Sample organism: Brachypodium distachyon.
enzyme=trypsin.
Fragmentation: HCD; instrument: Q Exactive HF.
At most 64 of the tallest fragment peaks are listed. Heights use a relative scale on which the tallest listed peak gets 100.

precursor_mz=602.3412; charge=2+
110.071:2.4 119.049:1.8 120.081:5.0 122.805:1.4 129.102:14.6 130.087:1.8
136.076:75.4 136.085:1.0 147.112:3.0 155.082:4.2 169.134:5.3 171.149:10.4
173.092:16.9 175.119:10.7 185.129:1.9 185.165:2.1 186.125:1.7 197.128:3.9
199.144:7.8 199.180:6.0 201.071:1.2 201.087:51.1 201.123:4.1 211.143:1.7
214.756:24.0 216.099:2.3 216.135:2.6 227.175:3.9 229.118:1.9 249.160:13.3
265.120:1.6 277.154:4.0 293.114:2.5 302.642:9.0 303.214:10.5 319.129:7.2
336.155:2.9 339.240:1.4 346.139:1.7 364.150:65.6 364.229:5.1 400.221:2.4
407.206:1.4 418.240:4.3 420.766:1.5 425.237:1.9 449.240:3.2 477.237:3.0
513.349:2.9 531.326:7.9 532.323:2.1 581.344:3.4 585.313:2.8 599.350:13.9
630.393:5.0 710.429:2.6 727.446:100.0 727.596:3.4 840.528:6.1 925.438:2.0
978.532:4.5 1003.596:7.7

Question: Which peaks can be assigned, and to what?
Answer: 147.112 = y1, 303.214 = y2, 418.240 = y3, 531.326 = y4, 630.393 = y5, 727.446 = y6, 364.229 = y6²⁺, 840.528 = y7, 420.766 = y7²⁺, 1003.596 = y8, 201.087 = b2, 364.150 = b3, 477.237 = b4, 129.102 = y1-H2O, 130.087 = y1-NH3, 346.139 = b3-H2O, 173.092 = a2, 336.155 = a3, 449.240 = a4, 169.134 = internal PV-CO, 197.128 = internal PV, 201.123 = internal ID-CO, 211.143 = internal LP, 229.118 = internal ID, 249.160 = internal YL-CO, 265.120 = internal EY-CO, 277.154 = internal YL, 293.114 = internal EY, 425.237 = internal PVID, 581.344 = internal PVIDR, 136.076 = imm Y

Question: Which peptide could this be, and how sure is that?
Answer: AEYLPVIDRK (99%)